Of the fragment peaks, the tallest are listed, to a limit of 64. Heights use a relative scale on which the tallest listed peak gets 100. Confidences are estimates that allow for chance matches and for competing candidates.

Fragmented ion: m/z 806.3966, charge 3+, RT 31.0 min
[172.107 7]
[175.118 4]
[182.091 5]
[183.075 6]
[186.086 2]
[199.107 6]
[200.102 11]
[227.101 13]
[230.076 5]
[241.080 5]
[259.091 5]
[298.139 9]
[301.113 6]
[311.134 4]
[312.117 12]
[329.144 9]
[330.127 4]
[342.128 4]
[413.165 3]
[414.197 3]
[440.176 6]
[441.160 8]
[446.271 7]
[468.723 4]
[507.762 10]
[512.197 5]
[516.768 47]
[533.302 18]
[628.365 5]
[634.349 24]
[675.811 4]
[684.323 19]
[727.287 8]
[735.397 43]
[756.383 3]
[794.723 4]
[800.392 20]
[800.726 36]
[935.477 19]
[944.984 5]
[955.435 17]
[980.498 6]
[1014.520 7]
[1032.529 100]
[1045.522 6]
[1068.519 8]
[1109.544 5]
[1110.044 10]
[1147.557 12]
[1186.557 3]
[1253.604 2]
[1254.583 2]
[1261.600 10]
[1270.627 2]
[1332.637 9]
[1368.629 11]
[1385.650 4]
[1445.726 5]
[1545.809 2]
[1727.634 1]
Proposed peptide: QAEEATDKVLANDPEATTSSALR
ID confidence: confident, 99%
Modified residues: none; Elemental formula: C99H165N29O41; Theoretical neutral mass: 2416.1718 Da; Error: -1.6 ppm; Backbone bonds with an ion: 15 of 22; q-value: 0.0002; Species: Mycolicibacterium smegmatis; Residues the ladder does not order: Q1-A2, T6-V9, E15-A16, S20-L22
Identified fragments:
1032.529 y(10)
516.768 y(10)^2
735.397 y(7)
800.726 prec-NH3^3
634.349 y(6)
800.392 prec-H2O^3
935.477 y(9)
684.323 b(13)-H2O^2
533.302 y(5)
955.435 b(9)-NH3
227.101 internal-PE
312.117 b(3)-NH3
1147.557 y(11)
200.102 b(2)
1368.629 b(13)-NH3
1261.600 y(12)
1110.044 y(21)^2 13C
507.762 y(10)-H2O^2
1332.637 y(13)
298.139 internal-PEA
329.144 b(3)
727.287 b(7)-H2O
441.160 b(4)-NH3
1068.519 b(10)-NH3
172.107 a(2)
1014.520 y(10)-H2O
446.271 y(4)
440.176 b(4)-H2O
199.107 internal-PE-CO
980.498 y(19)^2
183.075 b(2)-NH3
301.113 internal-AND
512.197 b(5)-NH3
1445.726 y(14)
1109.544 y(21)^2
259.091 internal-EE
944.984 y(18)^2
182.091 b(2)-H2O
241.080 internal-EE-H2O
230.076 internal-ND
342.128 internal-DPE
175.118 y(1)
1385.650 b(13)
311.134 b(3)-H2O
330.127 internal-AEE
413.165 internal-DPEA
414.197 internal-LAND
1253.604 b(12)-NH3
186.086 internal-AN
1270.627 b(12)

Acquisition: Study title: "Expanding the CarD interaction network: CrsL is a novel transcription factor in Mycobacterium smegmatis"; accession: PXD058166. Sample organism: Mycolicibacterium smegmatis. Sample conditions: material: cells; genotype: CarD-FLAG; treatment: anhydrotetracycline induction; dose: 1 ng/mL anhydrotetracycline; time: exponential phase (6 h); medium: Middlebrook 7H9 with 0.2% glycerol and 0.05% Tween 80; extract: anti-FLAG immunoprecipitation eluate. The protease here was trypsin. Instrument used: Orbitrap Fusion Lumos. Fragmentation used: HCD.